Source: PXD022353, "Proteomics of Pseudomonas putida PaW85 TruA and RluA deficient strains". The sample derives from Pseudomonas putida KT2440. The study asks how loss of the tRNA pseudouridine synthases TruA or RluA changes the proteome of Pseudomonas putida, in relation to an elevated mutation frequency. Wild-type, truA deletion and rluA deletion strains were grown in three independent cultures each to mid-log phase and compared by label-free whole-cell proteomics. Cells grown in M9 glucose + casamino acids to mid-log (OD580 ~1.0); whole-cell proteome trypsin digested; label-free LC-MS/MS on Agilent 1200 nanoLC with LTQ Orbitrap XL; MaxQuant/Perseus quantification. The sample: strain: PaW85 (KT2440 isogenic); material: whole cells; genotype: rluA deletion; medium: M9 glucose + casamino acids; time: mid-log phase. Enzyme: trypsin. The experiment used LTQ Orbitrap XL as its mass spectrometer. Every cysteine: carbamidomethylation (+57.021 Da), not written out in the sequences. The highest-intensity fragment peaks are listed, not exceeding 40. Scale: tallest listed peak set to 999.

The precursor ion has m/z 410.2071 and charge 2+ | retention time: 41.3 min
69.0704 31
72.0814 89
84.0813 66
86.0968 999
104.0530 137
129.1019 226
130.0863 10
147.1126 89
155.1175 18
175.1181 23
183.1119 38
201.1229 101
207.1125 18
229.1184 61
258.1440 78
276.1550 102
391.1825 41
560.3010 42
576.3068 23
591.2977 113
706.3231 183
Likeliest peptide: IDSLDEK
Posterior probability: 99%
Calculated monoisotopic mass: 818.4022 Da | Error: -3.1 ppm | Share of listed intensity explained: 83% | Bond coverage: 5 of 6 | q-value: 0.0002 | Taxon: Pseudomonas putida | Measured neutral mass: 818.400 Da
Identified fragments: 147.1126 y1; 276.1550 y2; 391.1825 y3; 591.2977 y5; 706.3231 y6; 229.1184 b2; 129.1019 y1-H2O; 130.0863 y1-NH3; 258.1440 y2-H2O; 201.1229 a2; 84.0813 imm. K-NH3; 86.0968 imm. L/I